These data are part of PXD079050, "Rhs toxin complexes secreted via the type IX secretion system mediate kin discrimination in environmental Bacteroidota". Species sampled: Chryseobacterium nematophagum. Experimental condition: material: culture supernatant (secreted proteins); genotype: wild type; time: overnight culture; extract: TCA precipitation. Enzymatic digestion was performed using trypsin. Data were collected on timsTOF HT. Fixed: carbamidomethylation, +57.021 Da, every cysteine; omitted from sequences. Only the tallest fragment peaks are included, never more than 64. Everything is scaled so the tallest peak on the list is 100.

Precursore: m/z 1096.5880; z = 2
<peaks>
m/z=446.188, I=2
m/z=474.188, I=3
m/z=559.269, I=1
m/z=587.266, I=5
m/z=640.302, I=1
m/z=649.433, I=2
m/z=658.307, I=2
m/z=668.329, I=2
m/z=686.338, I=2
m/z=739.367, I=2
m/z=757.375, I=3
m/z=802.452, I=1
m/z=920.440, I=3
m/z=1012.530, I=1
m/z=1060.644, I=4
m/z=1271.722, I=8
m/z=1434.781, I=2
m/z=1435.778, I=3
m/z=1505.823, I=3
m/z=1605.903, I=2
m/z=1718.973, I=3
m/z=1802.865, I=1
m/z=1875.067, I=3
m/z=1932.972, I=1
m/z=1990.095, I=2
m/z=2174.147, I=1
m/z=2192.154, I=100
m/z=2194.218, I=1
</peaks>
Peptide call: SDDGVLVAYPN[Deamidated]PAKDYLIIK
Est. probability: 0.85
Precursor error: +9.2 ppm
Share of listed intensity explained: 87%
Cleavages seen: 10 of 19
Peak assignments: 649.433: y(5), 1060.644: y(9), 1435.778: y(12), 1605.903: y(14), 1718.973: y(15), 1875.067: y(17), 1990.095: y(18), 474.188: b(5), 587.266: b(6), 686.338: b(7), 757.375: b(8), 920.440: b(9), 1932.972: b(18), 668.329: b(7)-H2O, 739.367: b(8)-H2O, 1802.865: b(17)-NH3, 446.188: a(5), 2192.154: parent